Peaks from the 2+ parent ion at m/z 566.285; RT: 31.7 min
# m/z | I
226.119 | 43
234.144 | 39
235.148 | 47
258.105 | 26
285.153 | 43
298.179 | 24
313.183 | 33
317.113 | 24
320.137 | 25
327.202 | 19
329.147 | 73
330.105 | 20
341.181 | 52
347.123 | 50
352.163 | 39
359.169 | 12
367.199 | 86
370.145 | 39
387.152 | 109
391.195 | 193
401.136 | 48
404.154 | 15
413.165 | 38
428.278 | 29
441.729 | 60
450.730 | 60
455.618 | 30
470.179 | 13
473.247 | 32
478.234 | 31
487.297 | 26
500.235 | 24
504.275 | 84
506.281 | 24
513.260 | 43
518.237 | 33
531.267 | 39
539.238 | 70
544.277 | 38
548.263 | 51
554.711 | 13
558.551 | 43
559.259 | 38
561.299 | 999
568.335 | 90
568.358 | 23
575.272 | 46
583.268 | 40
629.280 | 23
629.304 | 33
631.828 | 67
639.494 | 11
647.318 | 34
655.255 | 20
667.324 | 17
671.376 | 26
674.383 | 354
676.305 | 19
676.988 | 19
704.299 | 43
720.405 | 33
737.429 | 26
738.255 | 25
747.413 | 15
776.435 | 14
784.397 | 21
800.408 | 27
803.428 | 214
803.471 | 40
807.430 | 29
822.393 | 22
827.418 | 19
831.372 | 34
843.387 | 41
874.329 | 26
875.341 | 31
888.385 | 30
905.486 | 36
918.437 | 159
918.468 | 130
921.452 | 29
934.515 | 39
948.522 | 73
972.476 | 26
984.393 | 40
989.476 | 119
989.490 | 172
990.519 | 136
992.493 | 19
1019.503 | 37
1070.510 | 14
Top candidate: AAADELGISER, high
Calculated monoisotopic mass: 1130.5568 Da | Intensity explained: 45% | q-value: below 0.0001 | Neutral mass: 1130.555 Da | Order not fixed by the main ion series: S9-R11
Annotated peaks:
  391.195 y_3 +SER
  504.275 y_4 +I
  561.299 y_5 +G
  674.383 y_6 +L
  803.428 y_7 +E
  918.468 y_8 +D
  989.490 y_9 +A
  329.147 b_4
  544.277 y_5-NH3
  450.730 y_8-H2O²⁺
  972.476 y_9-NH3
  387.152 int. AADE

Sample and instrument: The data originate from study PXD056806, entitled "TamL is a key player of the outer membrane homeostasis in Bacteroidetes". The origin of the sample is Flavobacterium johnsoniae. Sample details: medium: CYE medium. Proteins were cut into peptides with trypsin. Tandem mass spectra were obtained on timsTOF Pro.